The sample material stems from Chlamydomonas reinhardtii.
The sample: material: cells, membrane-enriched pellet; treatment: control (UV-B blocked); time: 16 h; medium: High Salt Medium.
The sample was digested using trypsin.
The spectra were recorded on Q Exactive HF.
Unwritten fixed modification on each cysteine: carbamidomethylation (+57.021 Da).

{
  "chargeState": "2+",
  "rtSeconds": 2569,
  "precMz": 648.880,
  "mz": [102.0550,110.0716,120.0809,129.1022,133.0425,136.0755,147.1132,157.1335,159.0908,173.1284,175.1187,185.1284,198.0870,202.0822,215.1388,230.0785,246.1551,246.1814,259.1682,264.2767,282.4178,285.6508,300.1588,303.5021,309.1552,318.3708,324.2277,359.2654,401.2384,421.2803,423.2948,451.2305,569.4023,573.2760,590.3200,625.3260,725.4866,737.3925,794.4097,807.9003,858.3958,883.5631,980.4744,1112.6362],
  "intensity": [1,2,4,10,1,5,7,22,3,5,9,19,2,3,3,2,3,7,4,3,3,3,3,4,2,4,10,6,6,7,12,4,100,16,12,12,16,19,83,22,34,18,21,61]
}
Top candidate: ALADNSGVPLLVK [0.99]
PTMs: none
Chemical formula: C58H101N15O18
Theoretical neutral mass: 1295.7449 Da
Explained intensity: 46%
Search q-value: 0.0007
Protein match: Phototropin (PHOT, Q8LPD9)
Residues: 131-143
Protein's organism: Chlamydomonas reinhardtii
Measured neutral mass: 1295.745 Da
Order taken from the database: A1-L2, A3-S6, G7-V8, P9-L10
Peak assignments: 147.1132 y1; 246.1814 y2; 359.2654 y3; 569.4023 y5; 725.4866 y7; 1112.6362 y11; 185.1284 b2; 129.1022 y1-18; 157.1335 a2; 202.0822 int. NS; 230.0785 int. DN; 324.2277 int. PLL; 423.2948 int. VPLL